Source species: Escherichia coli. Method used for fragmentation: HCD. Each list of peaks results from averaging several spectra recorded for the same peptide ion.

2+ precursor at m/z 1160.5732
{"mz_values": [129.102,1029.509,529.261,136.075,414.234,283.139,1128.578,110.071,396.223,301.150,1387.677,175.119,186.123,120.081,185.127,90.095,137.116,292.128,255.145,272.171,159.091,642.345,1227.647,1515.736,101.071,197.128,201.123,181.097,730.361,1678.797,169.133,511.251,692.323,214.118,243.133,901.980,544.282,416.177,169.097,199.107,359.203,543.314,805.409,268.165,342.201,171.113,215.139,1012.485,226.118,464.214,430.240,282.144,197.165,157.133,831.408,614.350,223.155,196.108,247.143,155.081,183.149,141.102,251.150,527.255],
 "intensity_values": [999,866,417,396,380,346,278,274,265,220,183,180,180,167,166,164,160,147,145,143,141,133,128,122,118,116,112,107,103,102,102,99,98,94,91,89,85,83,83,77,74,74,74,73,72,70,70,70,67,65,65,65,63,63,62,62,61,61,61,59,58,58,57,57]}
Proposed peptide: DGKIDLYQC[+57.0215]VVPTTWNASPR
Confidence in the match: very high
Modifications: carbamidomethylation on C9 | Calculated mass: 2319.1318 Da | Backbone bonds with an ion: 16 of 19 | From protein: Hydrogenase-1 large chain (hyaB, P0ACD8) | Residues: 520-539 | Taxon: Escherichia coli
Fragment ions:
* 175.119 = y1
* 272.171 = y2
* 359.203 = y3
* 430.240 = y4
* 544.282 = y5
* 730.361 = y6
* 831.408 = y7
* 1029.509 = y9
* 1128.578 = y10
* 1227.647 = y11
* 1387.677 = y12
* 1515.736 = y13
* 1678.797 = y14
* 301.150 = b3
* 414.234 = b4
* 529.261 = b5
* 642.345 = b6
* 805.409 = b7
* 255.145 = y2-NH3
* 527.255 = y5-NH3
* 1012.485 = y9-NH3
* 283.139 = b3-H2O
* 396.223 = b4-H2O
* 511.251 = b5-H2O
* 614.350 = a6
* 169.133 = VP-CO internal
* 171.113 = PT-CO internal
* 181.097 = PT-H2O internal
* 186.123 = GK internal
* 197.128 = VP internal
* 199.107 = PT internal
* 292.128 = YQ internal
* 342.201 = IDL internal
* 101.071 = imm Q
* 136.075 = imm Y
* 159.091 = imm W